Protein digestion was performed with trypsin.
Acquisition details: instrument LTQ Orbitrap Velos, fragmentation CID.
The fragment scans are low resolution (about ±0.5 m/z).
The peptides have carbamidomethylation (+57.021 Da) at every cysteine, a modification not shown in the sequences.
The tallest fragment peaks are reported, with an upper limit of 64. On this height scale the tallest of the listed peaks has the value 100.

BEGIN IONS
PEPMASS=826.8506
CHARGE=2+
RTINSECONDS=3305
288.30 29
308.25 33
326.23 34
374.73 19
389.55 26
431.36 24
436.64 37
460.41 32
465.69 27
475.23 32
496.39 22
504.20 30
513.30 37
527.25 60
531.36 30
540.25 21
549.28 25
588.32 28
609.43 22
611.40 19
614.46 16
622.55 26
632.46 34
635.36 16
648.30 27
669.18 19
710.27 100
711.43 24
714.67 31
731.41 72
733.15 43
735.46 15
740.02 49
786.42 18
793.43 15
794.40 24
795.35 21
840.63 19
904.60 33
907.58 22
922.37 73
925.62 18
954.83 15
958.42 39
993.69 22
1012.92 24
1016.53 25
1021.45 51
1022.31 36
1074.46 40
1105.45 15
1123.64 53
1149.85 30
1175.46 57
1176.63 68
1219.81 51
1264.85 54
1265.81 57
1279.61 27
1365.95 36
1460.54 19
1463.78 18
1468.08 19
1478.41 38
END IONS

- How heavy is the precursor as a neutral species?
  Using (m/z − 1.00728) × 2, the mass is 1651.687 Da.

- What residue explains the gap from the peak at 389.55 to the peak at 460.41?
  The residue mass of alanine (A) is 71.04, which matches the gap of 70.86.

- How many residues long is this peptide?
  The peptide has 14 residues.

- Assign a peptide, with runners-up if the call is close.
  [Acetyl]-M[Oxidation]EDDDEEVTAATLR
Certainty: firm, 99%
Other contenders: nothing close

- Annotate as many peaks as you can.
  288.30	y(2)
389.55	y(3)
460.41	y(4)
531.36	y(5)
549.28	b(4)
614.46	y(6)-18
632.46	y(6)
731.41	y(7)
793.43	b(6)
922.37	b(7)
1021.45	b(8)
1022.31	b(8) iso1
1175.46	b(10)-18
1219.81	y(11)
1460.54	b(13)-18
1463.78	y(13)

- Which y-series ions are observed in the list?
  y2, y3, y4, y5, y6, y7, y11 and y13.